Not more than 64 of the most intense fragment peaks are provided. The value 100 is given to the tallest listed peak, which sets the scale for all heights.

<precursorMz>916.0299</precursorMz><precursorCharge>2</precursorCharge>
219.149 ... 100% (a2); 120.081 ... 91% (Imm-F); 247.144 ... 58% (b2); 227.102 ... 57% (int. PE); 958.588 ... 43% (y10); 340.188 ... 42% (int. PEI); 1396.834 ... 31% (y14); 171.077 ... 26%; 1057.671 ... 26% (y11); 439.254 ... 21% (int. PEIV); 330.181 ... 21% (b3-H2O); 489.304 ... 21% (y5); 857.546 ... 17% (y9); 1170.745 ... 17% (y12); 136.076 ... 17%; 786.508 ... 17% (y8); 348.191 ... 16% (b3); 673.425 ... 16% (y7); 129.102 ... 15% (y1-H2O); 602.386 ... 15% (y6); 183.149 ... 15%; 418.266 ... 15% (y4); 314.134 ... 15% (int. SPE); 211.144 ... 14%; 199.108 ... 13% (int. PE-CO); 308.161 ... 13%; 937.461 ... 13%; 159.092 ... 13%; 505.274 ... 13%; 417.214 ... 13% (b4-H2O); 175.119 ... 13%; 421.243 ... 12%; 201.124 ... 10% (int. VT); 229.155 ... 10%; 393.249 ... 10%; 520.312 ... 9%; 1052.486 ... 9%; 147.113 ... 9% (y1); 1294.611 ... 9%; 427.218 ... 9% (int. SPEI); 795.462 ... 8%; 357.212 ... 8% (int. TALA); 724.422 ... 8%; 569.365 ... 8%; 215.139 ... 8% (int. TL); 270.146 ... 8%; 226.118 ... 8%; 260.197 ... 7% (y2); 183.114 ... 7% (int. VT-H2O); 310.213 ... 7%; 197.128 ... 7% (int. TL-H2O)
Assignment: FVTSPEIVTALAIAGTLK (very high, 99%)
Modifications: none
Calculated monoisotopic mass: 1830.0503 Da
Precursor error: -2.7 ppm
Matched intensity: 75%
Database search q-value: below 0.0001
Protein's organism: Mus musculus
Measured neutral mass: 1830.045 Da
Order not fixed by the main ion series: F1-V2, P5-E6, G15-T16

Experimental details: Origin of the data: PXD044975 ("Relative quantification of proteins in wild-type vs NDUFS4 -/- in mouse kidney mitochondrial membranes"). The sample was taken from Mus musculus. Experimental condition: material: kidney mitochondrial membranes; genotype: Ndufs4 knockout (-/-); health: Leigh syndrome model; time: age 4-5 weeks. Protease: trypsin. Data were collected with HCD fragmentation on Q Exactive HF.